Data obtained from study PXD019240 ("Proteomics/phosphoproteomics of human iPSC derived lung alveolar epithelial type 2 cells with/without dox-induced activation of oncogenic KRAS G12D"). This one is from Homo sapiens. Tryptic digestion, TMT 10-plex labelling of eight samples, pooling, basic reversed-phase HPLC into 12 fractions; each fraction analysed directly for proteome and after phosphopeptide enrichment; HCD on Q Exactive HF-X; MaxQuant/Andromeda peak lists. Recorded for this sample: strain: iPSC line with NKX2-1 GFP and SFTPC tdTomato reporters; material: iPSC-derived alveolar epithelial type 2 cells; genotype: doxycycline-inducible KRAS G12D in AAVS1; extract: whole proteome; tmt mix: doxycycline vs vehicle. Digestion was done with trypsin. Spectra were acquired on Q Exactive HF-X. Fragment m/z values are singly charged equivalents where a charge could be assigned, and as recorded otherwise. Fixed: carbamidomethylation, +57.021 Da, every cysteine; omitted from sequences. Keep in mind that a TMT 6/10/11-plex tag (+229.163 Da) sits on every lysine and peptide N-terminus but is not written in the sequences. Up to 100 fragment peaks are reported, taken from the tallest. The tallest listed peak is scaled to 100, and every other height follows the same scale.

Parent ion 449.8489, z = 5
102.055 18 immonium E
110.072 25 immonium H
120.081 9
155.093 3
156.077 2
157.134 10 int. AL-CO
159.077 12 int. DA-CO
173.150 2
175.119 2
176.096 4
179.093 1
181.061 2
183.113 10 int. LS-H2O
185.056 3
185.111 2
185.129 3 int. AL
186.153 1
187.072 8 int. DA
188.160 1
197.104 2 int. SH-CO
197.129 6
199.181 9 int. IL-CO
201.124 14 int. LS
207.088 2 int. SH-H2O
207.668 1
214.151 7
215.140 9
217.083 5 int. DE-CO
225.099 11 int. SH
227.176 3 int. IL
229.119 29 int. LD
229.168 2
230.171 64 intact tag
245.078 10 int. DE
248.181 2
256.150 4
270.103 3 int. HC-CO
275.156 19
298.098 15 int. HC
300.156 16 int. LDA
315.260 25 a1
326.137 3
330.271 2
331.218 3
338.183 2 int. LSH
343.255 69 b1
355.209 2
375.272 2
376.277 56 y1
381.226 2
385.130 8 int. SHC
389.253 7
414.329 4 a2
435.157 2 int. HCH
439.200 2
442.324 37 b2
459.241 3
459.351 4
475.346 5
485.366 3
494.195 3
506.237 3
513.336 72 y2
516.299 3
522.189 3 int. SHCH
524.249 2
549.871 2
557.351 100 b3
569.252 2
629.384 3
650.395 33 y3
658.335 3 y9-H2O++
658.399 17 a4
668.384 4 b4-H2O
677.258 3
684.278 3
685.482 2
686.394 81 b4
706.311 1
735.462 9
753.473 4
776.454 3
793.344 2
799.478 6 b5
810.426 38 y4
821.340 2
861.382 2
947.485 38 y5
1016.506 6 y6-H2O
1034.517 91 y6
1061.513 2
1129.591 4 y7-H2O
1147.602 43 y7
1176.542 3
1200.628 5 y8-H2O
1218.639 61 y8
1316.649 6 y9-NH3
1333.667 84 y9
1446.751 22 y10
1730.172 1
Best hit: IVDEILDALSHCHHK - almost certain
Mods: only the fixed ones
Formula: C93[13C]8H163N25[15N]2O28S
Matched intensity: 87%
Species: Homo sapiens
Stretches of unproven order: none